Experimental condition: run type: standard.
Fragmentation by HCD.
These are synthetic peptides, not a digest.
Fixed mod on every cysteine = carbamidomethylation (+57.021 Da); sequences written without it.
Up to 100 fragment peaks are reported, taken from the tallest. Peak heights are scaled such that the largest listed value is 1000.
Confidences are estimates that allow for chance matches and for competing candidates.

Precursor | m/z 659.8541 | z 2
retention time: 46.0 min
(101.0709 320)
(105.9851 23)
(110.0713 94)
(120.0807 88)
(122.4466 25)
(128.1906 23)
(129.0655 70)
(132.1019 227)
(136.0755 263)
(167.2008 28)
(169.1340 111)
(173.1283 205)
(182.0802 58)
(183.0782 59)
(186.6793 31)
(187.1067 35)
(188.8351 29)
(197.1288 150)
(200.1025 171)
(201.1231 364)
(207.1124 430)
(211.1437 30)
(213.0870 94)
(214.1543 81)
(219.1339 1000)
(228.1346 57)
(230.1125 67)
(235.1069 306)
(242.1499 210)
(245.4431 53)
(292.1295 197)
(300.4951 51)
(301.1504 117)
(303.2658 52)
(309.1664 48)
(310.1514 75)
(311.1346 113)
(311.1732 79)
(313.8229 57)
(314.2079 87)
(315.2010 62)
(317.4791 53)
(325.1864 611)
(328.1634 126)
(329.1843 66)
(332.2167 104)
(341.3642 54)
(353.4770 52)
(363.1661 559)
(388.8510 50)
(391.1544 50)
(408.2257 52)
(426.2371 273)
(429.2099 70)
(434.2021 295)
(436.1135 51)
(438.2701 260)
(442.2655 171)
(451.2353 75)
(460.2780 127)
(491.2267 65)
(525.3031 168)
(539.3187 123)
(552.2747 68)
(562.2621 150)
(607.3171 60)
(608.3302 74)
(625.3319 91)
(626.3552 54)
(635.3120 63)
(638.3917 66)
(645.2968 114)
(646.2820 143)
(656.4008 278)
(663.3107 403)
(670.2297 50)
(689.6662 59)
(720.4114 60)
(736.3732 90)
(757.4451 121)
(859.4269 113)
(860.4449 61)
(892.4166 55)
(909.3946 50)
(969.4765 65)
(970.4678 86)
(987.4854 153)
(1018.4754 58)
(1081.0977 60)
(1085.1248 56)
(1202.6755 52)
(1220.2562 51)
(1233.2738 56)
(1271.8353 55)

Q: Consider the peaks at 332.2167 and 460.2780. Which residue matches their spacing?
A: Observed 128.0613, residue mass 128.0586, matched to glutamine (Q).

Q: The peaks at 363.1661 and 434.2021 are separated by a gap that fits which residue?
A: Delta = 71.0360; match: alanine (A) (residue mass 71.0371).

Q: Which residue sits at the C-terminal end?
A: That is leucine or isoleucine (L/I).

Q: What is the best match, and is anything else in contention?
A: AYQAQTPVQLSL
Confidence: 99%

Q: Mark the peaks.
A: 219.1339: y2, 325.1864: internal-PVQ, 363.1661: b3, 207.1124: a2, 663.3107: b6, 201.1231: y2-H2O, 101.0709: imm(Q), 235.1069: b2, 434.2021: b4, 656.4008: y6, 426.2371: internal-QTPV, 136.0755: imm(Y), 438.2701: internal-PVQL, 132.1019: y1, 242.1499: internal-QL, 292.1295: internal-YQ, 442.2655: y4-H2O, 200.1025: internal-QA, 525.3031: internal-PVQLS, 987.4854: b9, 197.1288: internal-PV, 562.2621: b5, 646.2820: b6-NH3, 460.2780: y4, 328.1634: internal-QAQ, 757.4451: y7, 301.1504: internal-AQT, 645.2968: b6-H2O, 859.4269: b8, 169.1340: internal-PV-CO, 332.2167: y3, 314.2079: y3-H2O, 970.4678: b9-NH3, 214.1543: internal-QL-CO, 311.1732: internal-QLS-H2O, 429.2099: internal-QAQT, 230.1125: internal-QT, 638.3917: y6-H2O, 329.1843: internal-QLS, 969.4765: b9-H2O, 491.2267: internal-YQAQ, 635.3120: a6, 228.1346: internal-VQ

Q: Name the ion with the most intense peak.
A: At m/z 219.1339: y2, corresponding to the last 2 residues (SL), charge 1+.